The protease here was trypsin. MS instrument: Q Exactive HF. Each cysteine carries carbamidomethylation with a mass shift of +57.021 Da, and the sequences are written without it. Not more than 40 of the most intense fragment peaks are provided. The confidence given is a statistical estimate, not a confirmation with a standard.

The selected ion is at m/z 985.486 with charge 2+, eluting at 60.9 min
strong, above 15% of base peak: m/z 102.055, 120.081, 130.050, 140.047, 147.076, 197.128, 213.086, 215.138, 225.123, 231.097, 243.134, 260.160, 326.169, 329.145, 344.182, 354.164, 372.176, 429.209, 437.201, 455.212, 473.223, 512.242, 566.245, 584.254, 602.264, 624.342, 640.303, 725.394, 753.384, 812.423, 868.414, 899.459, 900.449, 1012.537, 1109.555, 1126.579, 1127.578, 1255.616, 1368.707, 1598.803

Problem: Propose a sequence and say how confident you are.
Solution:
  ELETEIENISSTHVQLQ - 99%

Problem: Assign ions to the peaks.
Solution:
147.076,y1
260.160,y2
624.342,y5
725.394,y6
812.423,y7
899.459,y8
1012.537,y9
1126.579,y10
1255.616,y11
1368.707,y12
1598.803,y14
243.134,b2
372.176,b3
473.223,b4
602.264,b5
130.050,y1-NH3
1109.555,y10-NH3
225.123,b2-H2O
354.164,b3-H2O
455.212,b4-H2O
584.254,b5-H2O
102.055,a1
215.138,a2
344.182,a3
213.086,int. ET-H2O
231.097,int. ET
1127.578,y10 13C

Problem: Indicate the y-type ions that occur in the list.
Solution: y1, y2, y5, y6, y7, y8, y9, y10, y11, y12 and y14.